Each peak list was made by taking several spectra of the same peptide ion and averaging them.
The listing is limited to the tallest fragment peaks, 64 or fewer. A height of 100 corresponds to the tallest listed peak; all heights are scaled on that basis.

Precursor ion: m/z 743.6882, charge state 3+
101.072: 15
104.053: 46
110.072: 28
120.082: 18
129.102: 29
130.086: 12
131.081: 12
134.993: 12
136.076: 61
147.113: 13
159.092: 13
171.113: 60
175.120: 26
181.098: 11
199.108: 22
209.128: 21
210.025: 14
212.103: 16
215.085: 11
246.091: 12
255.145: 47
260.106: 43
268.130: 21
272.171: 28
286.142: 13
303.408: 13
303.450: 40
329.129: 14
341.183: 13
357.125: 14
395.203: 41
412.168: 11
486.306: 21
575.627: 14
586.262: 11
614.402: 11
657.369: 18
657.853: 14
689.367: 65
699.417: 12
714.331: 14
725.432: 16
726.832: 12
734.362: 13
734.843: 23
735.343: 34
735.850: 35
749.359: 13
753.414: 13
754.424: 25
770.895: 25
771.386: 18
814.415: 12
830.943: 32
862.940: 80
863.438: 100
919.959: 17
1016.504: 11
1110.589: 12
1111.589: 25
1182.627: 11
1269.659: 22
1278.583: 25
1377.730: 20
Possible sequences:
* AGMMNPSYPLNYM(ox)EKPLTR	99%
Modifications: oxidation on M13
Matched intensity: 41%
Backbone bonds with an ion: 9 of 18
Protein: Putative lipoprotein AcfD homolog (yghJ, P0CK95)
Order not shown by the fragments: A1-M3, P9-E14, P16-T18
Peaks accounted for: 175.120 = y1, 486.306 = y4, 614.402 = y5, 1377.730 = y11, 689.367 = y11++, 770.895 = y12++, 814.415 = y13++, 862.940 = y14++, 919.959 = y15++, 260.106 = b3, 725.432 = y6-H2O, 657.369 = y11-CH4SO++, 830.943 = y14-CH4SO++, 101.072 = a2, 104.053 = imm M, 136.076 = imm Y, 771.386 = y12++ isotope, 863.438 = y14++ isotope

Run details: The sample was obtained from Escherichia coli. Peptides were fragmented with HCD.